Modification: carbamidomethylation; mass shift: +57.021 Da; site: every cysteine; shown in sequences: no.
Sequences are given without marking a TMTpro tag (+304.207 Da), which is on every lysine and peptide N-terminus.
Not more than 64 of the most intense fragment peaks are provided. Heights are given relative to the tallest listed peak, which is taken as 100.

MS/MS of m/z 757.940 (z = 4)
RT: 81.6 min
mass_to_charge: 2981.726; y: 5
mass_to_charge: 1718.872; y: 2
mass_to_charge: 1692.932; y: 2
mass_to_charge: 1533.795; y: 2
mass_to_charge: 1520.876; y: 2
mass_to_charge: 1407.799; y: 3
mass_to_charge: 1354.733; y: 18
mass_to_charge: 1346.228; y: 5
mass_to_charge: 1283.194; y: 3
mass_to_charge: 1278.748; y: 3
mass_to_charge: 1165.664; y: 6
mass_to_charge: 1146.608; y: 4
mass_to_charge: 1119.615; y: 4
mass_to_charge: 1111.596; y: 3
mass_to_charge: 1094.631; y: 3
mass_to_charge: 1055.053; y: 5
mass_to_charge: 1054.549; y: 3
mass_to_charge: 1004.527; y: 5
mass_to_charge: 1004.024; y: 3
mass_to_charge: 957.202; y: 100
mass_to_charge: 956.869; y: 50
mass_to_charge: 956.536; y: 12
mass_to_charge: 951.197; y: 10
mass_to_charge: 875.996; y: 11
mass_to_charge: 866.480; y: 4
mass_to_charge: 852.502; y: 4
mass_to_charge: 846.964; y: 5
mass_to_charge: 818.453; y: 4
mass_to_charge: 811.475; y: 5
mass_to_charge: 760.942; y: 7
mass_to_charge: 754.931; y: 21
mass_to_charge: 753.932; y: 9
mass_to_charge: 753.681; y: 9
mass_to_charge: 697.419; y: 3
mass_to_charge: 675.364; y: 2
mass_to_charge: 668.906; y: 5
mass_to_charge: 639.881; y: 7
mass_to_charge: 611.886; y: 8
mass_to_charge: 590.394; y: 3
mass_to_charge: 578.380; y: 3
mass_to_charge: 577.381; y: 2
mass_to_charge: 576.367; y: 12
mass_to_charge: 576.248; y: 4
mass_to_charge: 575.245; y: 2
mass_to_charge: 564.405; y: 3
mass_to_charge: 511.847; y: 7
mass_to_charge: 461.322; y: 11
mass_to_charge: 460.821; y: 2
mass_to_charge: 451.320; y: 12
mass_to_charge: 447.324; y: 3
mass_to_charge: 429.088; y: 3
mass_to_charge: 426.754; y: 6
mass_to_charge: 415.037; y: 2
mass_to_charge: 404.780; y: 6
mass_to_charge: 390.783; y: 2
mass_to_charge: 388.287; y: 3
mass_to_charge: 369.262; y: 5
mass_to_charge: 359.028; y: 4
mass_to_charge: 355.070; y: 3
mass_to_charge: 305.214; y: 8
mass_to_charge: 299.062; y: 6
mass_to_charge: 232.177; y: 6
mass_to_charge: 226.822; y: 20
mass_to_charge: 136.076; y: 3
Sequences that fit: {"KALTEANGDIELAIENMRK": "99%"}
Modified residues: only the fixed ones | Formula: C113[13C]21H229N29[15N]6O40S | Intensity explained: 41% | Bond coverage: 15 of 18 | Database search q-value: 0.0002 | Stretches of unproven order: I14-E15, N16-R18
Peak identities: tag ion (305.214); b1++ (369.262); b2++ (404.780); y4++ (426.754); y1 (451.320); b3++ (461.322); b4++ (511.847); b5++ (576.367); y2-NH3 (590.394); b6++ (611.886); y8++ (639.881); b7++ (668.906); b8++ (697.419); parent-NH3++++ (753.681); parent-NH3++++ isotope (753.932); b9++ (754.931); y10++ (760.942); b10++ (811.475); y11++ (818.453); y12++ (846.964); y4 (852.502); b11++ (875.996); y15++ (1004.024); y15++ isotope (1004.527); y16++ (1054.549); y16++ isotope (1055.053); y6 (1094.631); y18++ (1146.608); y7 (1165.664); y8 (1278.748); y9 (1407.799); y10 (1520.876); y12 (1692.932)

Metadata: The digestion used trypsin. MS/MS acquired on Orbitrap Fusion Lumos.